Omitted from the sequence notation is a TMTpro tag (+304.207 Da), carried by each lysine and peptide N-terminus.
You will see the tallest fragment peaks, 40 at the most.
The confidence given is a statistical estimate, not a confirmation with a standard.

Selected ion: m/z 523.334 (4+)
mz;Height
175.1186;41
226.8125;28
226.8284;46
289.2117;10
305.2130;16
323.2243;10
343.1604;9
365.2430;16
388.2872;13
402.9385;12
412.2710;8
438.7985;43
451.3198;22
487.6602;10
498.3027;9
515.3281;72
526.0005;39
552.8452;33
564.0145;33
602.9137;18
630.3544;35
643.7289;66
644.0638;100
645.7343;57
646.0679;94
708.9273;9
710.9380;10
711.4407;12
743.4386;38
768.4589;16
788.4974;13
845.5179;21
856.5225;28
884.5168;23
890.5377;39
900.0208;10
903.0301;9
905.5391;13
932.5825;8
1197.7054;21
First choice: RKPMILLDNILR - almost certain
Modifications: only the fixed ones
Calculated mass: 2089.3055 Da
Bonds covered: 7 of 11
Neutral mass: 2089.307 Da
Labelled peaks: 175.12 [y1] | 515.33 [y4] | 630.35 [y5] | 743.44 [y6] | 856.52 [y7] | 1197.71 [y10] | 412.27 [b5+++] | 487.66 [b7+++] | 788.50 [b8++] | 526.00 [b8+++] | 845.52 [b9++] | 564.01 [b9+++] | 498.30 [y4-NH3] | 438.80 [b2-NH3++] | 552.85 [b4-NH3++] | 343.16 [internal LDN] | 305.21 [intact tag]

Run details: The digest was prepared with trypsin. Instrument of acquisition: Orbitrap Fusion Lumos.